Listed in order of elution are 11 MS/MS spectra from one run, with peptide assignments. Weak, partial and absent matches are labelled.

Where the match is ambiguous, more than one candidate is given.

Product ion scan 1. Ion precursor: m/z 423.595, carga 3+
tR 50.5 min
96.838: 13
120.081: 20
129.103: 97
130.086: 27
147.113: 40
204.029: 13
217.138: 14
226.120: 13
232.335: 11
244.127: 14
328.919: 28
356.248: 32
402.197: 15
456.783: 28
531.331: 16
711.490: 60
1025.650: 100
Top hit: DKLSNPVRLVK
Est. probability: 0.90
Neutral mass: 1267.763 Da
Peak assignments: 129.103 y_1-H2O, 130.086 y_1-NH3, 147.113 y_1, 226.120 b_2-H2O, 244.127 b_2, 356.248 y_6++, 456.783 y_8++, 711.490 y_6, 1025.650 y_9

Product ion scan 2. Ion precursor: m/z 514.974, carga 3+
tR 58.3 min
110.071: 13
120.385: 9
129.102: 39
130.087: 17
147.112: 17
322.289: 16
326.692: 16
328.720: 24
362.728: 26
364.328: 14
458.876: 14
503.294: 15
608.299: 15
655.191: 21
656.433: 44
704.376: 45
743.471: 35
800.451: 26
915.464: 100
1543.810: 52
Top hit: KRPLSSMSPTIVVK
Est. probability: 0.60
Neutral mass: 1541.900 Da
Peak assignments: 129.102 y_1-H2O, 130.087 y_1-NH3, 147.112 y_1, 326.692 b_6-NH3++, 328.720 y_6++, 656.433 y_6, 743.471 y_7, 800.451 b_7

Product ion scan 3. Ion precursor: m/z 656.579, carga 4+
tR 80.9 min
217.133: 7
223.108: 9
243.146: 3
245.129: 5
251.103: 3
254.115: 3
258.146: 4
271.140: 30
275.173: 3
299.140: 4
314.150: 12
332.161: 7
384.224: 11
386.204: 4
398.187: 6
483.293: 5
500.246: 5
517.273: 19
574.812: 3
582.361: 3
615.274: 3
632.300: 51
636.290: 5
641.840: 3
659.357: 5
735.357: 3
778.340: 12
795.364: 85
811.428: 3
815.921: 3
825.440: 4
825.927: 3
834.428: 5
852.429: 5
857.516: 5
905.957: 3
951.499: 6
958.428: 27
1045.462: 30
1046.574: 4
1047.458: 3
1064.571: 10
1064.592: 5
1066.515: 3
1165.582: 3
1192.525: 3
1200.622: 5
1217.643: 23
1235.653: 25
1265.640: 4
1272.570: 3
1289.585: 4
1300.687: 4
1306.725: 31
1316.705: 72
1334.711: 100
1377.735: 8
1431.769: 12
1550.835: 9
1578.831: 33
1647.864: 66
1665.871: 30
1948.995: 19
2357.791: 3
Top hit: NGVIVVGHRESSVPFSYYDNQQK
Est. probability: 0.98
Neutral mass: 2622.287 Da
Peak assignments: 217.133 internal PF-CO, 223.108 internal SY-CO, 243.146 a_3, 245.129 internal PF, 251.103 internal SY, 254.115 b_3-NH3, 258.146 y_2-NH3, 271.140 b_3, 275.173 y_2, 314.150 internal PFS-H2O, 332.161 internal PFS, 384.224 b_4, 386.204 y_3-NH3, 398.187 y_6++, 483.293 b_5, 500.246 y_4-NH3, 517.273 y_4, 574.812 b_11++, 582.361 b_6, 615.274 y_5-NH3, 632.300 y_5, 636.290 y_10-H2O++, 778.340 y_6-NH3, 795.364 y_6, 958.428 y_7, 1045.462 y_8, 1192.525 y_9, 1217.643 b_12-H2O, 1235.653 b_12, 1289.585 y_10, 1306.725 a_13, 1316.705 b_13-H2O, 1334.711 b_13, 1431.769 b_14, 1550.835 a_15, 1578.831 b_15, 1647.864 b_16-H2O, 1665.871 b_16

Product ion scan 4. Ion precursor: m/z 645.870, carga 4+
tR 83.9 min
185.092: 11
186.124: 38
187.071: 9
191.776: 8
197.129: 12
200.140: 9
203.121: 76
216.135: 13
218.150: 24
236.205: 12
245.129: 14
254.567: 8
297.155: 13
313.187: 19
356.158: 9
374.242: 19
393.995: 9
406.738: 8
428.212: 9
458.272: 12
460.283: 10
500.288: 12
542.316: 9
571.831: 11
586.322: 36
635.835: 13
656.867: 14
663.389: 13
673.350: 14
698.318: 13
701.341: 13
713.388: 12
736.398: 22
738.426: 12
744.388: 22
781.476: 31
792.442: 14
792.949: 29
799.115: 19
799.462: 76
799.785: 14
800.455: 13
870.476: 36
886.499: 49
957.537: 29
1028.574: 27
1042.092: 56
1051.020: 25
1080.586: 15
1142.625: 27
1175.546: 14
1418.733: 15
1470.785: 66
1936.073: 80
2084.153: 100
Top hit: GKPSKPFVGVLSAGINAASPNKELAK
Est. probability: 0.99
Neutral mass: 2579.451 Da
Peak assignments: 186.124 b_2, 200.140 y_2-H2O, 218.150 y_2, 313.187 internal KPS, 460.283 y_4, 500.288 internal PFVGV, 656.867 y_13++, 663.389 b_14++, 792.442 y_16++, 799.115 y_24+++, 799.462 y_7, 870.476 y_18++, 886.499 y_8, 957.537 y_9, 1028.574 y_10, 1042.092 y_21++, 1142.625 y_11, 1470.785 y_15
Another precursor seems to contribute: MVDALQFHEEHGDVC(cam)PAQWEKGKEGMNASPDGVAK (6+, m/z 645.47): 374.242 y_4, 586.322 y_6, 673.350 y_7, 744.388 y_8

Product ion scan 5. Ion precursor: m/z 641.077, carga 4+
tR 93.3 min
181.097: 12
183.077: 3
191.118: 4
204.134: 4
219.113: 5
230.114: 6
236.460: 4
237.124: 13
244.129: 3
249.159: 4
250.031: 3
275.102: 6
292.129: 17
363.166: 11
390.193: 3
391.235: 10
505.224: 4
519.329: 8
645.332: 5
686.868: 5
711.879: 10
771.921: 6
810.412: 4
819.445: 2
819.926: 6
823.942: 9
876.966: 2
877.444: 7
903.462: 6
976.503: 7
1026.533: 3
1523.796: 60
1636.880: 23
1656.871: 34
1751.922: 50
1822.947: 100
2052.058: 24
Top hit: YQAFTQADLTNLRNAGYDKPFK
Est. probability: 0.90
Neutral mass: 2560.279 Da
Peak assignments: 191.118 internal AF-CO, 219.113 internal AF, 230.114 internal TQ, 244.129 internal DK, 275.102 b_2-NH3, 292.129 b_2, 363.166 b_3, 391.235 y_3, 519.329 y_4, 711.879 y_12++, 903.462 y_16-NH3++, 1026.533 y_18++, 1523.796 y_13, 1636.880 y_14, 1751.922 y_15, 1822.947 y_16, 2052.058 y_18

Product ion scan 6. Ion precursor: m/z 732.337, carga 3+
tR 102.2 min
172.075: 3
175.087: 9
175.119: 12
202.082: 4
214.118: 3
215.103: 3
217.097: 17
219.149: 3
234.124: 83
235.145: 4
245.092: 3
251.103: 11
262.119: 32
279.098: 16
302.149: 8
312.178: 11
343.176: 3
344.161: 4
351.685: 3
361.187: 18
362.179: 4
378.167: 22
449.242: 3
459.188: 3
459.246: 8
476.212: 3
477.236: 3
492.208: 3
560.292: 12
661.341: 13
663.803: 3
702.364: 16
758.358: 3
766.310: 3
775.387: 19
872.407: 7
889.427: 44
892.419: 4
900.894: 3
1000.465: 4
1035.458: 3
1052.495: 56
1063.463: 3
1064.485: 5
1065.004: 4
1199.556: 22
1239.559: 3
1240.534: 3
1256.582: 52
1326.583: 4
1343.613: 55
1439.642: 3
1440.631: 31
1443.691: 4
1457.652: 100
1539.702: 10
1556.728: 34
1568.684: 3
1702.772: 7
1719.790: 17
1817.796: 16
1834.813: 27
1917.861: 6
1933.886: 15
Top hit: NFVDYVNSGFYNNTTFHR
Est. probability: 0.99
Neutral mass: 2193.989 Da
Peak assignments: 175.119 y_1, 202.082 internal NS, 214.118 internal VN, 215.103 internal VD, 234.124 a_2, 245.092 b_2-NH3, 251.103 internal DY-CO, 262.119 b_2, 279.098 internal DY, 312.178 y_2, 343.176 b_3-H2O, 344.161 b_3-NH3, 361.187 b_3, 378.167 internal VDY, 459.188 b_4-NH3, 459.246 y_3, 476.212 b_4, 477.236 internal VDYV, 492.208 internal DYVN, 560.292 y_4, 661.341 y_5, 663.803 y_11-NH3++, 758.358 y_6-NH3, 775.387 y_6, 872.407 y_7-NH3, 889.427 y_7, 1035.458 y_8-NH3, 1052.495 y_8, 1199.556 y_9, 1239.559 y_10-NH3, 1256.582 y_10, 1326.583 y_11-NH3, 1343.613 y_11, 1439.642 y_12-H2O, 1440.631 y_12-NH3, 1457.652 y_12, 1539.702 y_13-NH3, 1556.728 y_13, 1702.772 y_14-NH3, 1719.790 y_14, 1817.796 y_15-NH3, 1834.813 y_15, 1933.886 y_16

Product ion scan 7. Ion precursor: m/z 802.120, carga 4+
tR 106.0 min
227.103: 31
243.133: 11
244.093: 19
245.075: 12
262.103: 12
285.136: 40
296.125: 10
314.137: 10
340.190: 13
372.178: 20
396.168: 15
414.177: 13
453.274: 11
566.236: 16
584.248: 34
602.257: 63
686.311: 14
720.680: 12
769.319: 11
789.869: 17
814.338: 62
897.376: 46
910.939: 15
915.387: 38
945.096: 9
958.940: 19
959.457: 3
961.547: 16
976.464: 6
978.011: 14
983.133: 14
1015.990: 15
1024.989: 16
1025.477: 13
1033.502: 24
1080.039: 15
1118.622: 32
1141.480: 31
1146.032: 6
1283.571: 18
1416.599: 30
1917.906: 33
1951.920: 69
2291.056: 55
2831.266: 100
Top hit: HFESTPDTPEIIATIHGEGYRFC(cam)GDLQD
Est. probability: 0.90
Neutral mass: 3204.451 Da
Peak assignments: 227.103 internal PE, 243.133 internal EI, 244.093 y_2-H2O, 245.075 y_2-NH3, 262.103 y_2, 285.136 b_2, 296.125 internal TPD-H2O, 314.137 internal TPD, 340.190 internal PEI, 396.168 b_3-H2O, 414.177 b_3, 453.274 internal PEII, 584.248 b_5-H2O, 602.257 b_5, 814.338 b_7, 897.376 b_8-H2O, 915.387 b_8, 976.464 y_17++, 1141.480 b_10, 1146.032 y_20++, 1416.599 y_12, 1951.920 y_17, 2291.056 y_20, 2831.266 b_25

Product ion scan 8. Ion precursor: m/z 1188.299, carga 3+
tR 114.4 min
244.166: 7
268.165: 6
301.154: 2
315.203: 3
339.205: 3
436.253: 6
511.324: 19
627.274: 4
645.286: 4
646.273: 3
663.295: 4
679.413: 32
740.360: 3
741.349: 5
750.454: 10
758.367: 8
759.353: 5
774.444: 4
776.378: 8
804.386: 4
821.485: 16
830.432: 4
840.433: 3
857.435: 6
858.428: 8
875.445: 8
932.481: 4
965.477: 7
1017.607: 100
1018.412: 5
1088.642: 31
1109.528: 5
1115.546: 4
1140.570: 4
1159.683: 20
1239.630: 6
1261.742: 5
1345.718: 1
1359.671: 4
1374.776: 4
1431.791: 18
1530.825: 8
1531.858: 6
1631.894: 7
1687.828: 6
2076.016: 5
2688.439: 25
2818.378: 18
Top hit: TNSSSSVLVGPLFGSSGTGPVTVGNTAAPVAAPAPVAPK
Est. probability: 0.90
Neutral mass: 3561.875 Da
Peak assignments: 244.166 y_2, 268.165 internal GPL, 315.203 y_3, 339.205 internal AAPV, 436.253 internal PVAAP, 511.324 y_5, 645.286 b_7-H2O, 646.273 b_7-NH3, 663.295 b_7, 679.413 y_7, 750.454 y_8, 758.367 b_8-H2O, 759.353 b_8-NH3, 776.378 b_8, 821.485 y_9, 857.435 b_9-H2O, 858.428 b_9-NH3, 875.445 b_9, 1017.607 y_11, 1088.642 y_12, 1159.683 y_13, 1374.776 y_15, 1431.791 y_16, 1631.894 y_18, 2688.439 y_30

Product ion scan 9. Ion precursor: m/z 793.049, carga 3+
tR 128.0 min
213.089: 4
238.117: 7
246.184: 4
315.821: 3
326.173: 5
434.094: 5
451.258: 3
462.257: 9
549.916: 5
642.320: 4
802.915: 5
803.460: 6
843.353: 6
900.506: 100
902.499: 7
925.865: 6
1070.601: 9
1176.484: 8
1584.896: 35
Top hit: VSGGSYEYFEGMGLPDLISEVK
Est. probability: 0.90
Neutral mass: 2376.125 Da
Peak assignments: 213.089 internal PD, 246.184 y_2, 326.173 internal LPD, 462.257 y_4, 803.460 y_7, 843.353 b_8, 900.506 y_8, 1070.601 y_10, 1176.484 b_11

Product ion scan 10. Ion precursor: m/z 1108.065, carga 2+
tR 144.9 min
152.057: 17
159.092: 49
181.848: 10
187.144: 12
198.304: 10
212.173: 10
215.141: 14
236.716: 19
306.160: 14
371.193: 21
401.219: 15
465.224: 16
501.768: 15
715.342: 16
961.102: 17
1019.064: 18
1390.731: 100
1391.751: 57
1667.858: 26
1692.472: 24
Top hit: TLWFYNPFVEQATATWLK
Est. probability: 0.60
Neutral mass: 2214.115 Da
Peak assignments: 159.092 imm(W), 187.144 a_2, 215.141 b_2, 401.219 b_3, 1390.731 y_12, 1667.858 y_14

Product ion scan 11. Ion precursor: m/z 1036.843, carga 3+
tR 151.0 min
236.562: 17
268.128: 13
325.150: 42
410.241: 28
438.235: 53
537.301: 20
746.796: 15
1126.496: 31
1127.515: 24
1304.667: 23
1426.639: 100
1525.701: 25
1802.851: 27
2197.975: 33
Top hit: (pyro)-QGVGLVVDPMSLQYLVGGSVDYTEGLEGSR
Est. probability: 0.60
Neutral mass: 3107.507 Da
Peak assignments: 268.128 b_3, 325.150 b_4, 410.241 a_5, 438.235 b_5, 537.301 b_6, 1126.496 y_10, 1426.639 y_14, 1525.701 y_15

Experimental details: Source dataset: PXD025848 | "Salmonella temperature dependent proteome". The origin of the sample is Salmonella enterica subsp. enterica serovar Typhimurium str. 14028S. Experimental condition: strain: 14028s (NCTC 12023); genotype: wild type; material: whole cell lysate; treatment: growth temperature 20 °C; medium: LB medium. The digest was prepared with trypsin. For these measurements the instrument was Q Exactive.